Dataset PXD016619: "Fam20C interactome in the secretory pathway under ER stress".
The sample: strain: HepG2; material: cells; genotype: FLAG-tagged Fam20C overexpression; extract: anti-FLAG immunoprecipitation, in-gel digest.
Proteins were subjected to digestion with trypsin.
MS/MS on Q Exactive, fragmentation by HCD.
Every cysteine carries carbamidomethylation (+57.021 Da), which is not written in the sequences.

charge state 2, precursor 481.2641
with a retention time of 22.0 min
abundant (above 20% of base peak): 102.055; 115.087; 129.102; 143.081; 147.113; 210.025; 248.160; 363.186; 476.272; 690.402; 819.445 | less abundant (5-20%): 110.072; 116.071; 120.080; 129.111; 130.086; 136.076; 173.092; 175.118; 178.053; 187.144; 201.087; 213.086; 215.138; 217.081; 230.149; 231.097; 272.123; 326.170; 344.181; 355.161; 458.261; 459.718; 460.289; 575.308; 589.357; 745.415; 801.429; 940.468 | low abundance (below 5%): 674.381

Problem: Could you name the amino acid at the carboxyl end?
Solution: Lysine (K)

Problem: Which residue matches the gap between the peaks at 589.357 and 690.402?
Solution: The interval measures 101.045 and matches threonine (T), residue mass 101.048.

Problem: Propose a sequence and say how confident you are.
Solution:
1) AAETIIDTK, 0.99

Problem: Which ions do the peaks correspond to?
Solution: [(115.087, "a2"), (248.160, "y2"), (143.081, "b2"), (476.272, "y4"), (363.186, "y3"), (129.102, "y1-H2O"), (102.055, "E immonium"), (690.402, "y6"), (147.113, "y1"), (819.445, "y7"), (213.086, "internal-ET-H2O"), (187.144, "internal-TI-CO"), (230.149, "y2-H2O"), (326.170, "internal-ETI-H2O"), (173.092, "internal-AE-CO"), (201.087, "internal-AE"), (801.429, "y7-H2O"), (215.138, "internal-TI"), (130.086, "y1-NH3"), (589.357, "y5"), (217.081, "internal-DT"), (272.123, "b3"), (231.097, "internal-ET"), (458.261, "y4-H2O"), (344.181, "internal-ETI"), (355.161, "b4-H2O")]